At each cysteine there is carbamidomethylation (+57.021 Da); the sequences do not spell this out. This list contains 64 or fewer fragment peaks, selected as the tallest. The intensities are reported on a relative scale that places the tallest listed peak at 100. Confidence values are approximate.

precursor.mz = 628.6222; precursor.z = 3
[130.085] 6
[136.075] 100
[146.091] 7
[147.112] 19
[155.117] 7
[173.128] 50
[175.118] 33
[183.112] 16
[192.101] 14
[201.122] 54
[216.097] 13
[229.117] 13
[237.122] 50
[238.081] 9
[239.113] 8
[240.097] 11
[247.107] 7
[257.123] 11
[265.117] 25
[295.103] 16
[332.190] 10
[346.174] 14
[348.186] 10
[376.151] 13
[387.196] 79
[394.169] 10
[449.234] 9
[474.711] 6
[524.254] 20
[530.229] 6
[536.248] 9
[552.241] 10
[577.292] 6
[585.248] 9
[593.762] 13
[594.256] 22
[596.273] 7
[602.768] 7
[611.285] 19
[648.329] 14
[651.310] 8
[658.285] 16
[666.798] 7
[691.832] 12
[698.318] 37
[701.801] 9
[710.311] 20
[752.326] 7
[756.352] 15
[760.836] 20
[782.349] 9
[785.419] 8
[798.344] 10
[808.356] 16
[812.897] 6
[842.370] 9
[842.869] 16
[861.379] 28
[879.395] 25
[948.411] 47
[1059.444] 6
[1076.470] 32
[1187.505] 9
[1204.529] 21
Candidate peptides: {"VTYTSQQQSYSSHPDR": "99%"}
Mods: none
Monoisotopic mass: 1882.8446 Da
Matched intensity: 72%
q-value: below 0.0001
Source protein: E3 ubiquitin/ISG15 ligase TRIM25-like (A0A671WPJ5)
Location: 409-424
Taxon: Sparus aurata
Precursor neutral mass: 1882.845 Da
Order not fixed by the main ion series: V1-T2, P14-D15
What each peak is:
[130.085] 6 (?)
[136.075] 100 (immonium Y)
[146.091] 7 (?)
[147.112] 19 (?)
[155.117] 7 (?)
[173.128] 50 (a2)
[175.118] 33 (y1)
[183.112] 16 (b2-H2O)
[192.101] 14 (?)
[201.122] 54 (b2)
[216.097] 13 (SQ internal)
[229.117] 13 (?)
[237.122] 50 (TY-CO internal)
[238.081] 9 (?)
[239.113] 8 (?)
[240.097] 11 (?)
[247.107] 7 (TY-H2O internal)
[257.123] 11 (QQ internal)
[265.117] 25 (TY internal)
[295.103] 16 (?)
[332.190] 10 (?)
[346.174] 14 (b3-H2O)
[348.186] 10 (?)
[376.151] 13 (?)
[387.196] 79 (y3)
[394.169] 10 (?)
[449.234] 9 (?)
[474.711] 6 (y8++)
[524.254] 20 (y4)
[530.229] 6 (y9-NH3++)
[536.248] 9 (?)
[552.241] 10 (?)
[577.292] 6 (?)
[585.248] 9 (?)
[593.762] 13 (y10-H2O++)
[594.256] 22 (y5-NH3)
[596.273] 7 (?)
[602.768] 7 (y10++)
[611.285] 19 (y5)
[648.329] 14 (?)
[651.310] 8 (?)
[658.285] 16 (y11-NH3++)
[666.798] 7 (y11++)
[691.832] 12 (?)
[698.318] 37 (y6)
[701.801] 9 (y12-NH3++)
[710.311] 20 (y12++)
[752.326] 7 (y13-NH3++)
[756.352] 15 (?)
[760.836] 20 (y13++)
[782.349] 9 (?)
[785.419] 8 (?)
[798.344] 10 (?)
[808.356] 16 (?)
[812.897] 6 (?)
[842.370] 9 (y14++)
[842.869] 16 (y14++ M+1)
[861.379] 28 (y7)
[879.395] 25 (?)
[948.411] 47 (y8)
[1059.444] 6 (y9-NH3)
[1076.470] 32 (y9)
[1187.505] 9 (y10-NH3)
[1204.529] 21 (y10)

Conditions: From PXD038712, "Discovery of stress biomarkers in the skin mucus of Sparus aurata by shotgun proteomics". Sample from Sparus aurata. Experimental condition: material: skin mucus; treatment: hypoxia. Proteins were subjected to digestion with trypsin. MS used: Q Exactive.